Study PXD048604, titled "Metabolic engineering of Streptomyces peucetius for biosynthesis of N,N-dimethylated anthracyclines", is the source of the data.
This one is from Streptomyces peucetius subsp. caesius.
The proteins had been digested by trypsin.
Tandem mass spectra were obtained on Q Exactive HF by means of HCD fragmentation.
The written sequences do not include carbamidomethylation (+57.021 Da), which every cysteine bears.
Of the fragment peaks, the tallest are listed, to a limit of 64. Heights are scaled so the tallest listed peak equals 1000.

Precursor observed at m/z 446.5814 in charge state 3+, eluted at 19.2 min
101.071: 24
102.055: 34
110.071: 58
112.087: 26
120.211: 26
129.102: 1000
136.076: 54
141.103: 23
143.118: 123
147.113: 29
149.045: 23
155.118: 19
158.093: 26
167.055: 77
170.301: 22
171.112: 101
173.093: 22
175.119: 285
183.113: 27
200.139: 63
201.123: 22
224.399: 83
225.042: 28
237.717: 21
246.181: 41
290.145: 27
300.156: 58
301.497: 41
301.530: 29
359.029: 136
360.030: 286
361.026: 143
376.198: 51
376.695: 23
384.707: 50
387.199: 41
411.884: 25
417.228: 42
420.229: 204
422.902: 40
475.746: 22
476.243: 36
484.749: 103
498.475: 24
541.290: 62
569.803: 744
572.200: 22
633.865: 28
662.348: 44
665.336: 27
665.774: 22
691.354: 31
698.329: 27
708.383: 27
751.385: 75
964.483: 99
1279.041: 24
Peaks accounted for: 101.071 -> Q immonium, 102.055 -> E immonium, 112.087 -> R-NH3 immonium, 158.093 -> y1-NH3, 175.119 -> y1, 183.113 -> b2-NH3, 200.139 -> b2, 290.145 -> y2, 300.156 -> GLE internal, 376.198 -> y6-NH3++, 384.707 -> y6++, 387.199 -> y3, 420.229 -> y7++, 422.902 -> y11+++, 475.746 -> y8-H2O++, 476.243 -> y8-NH3++, 484.749 -> y8++, 541.290 -> y9++, 569.803 -> y10++, 751.385 -> y6-NH3
Interpretation: AKGLEAPQRPDR - almost certain
Molecular formula: C56H96N20O18 | Calculated mass: 1336.7211 Da | Matched intensity: 41% | Bond coverage: 9 of 11 | Protein match: Protein translocase subunit SecA (secA, A0ABY6I8V9) | Measured neutral mass: 1336.722 Da | Stretches of unproven order: P7-R9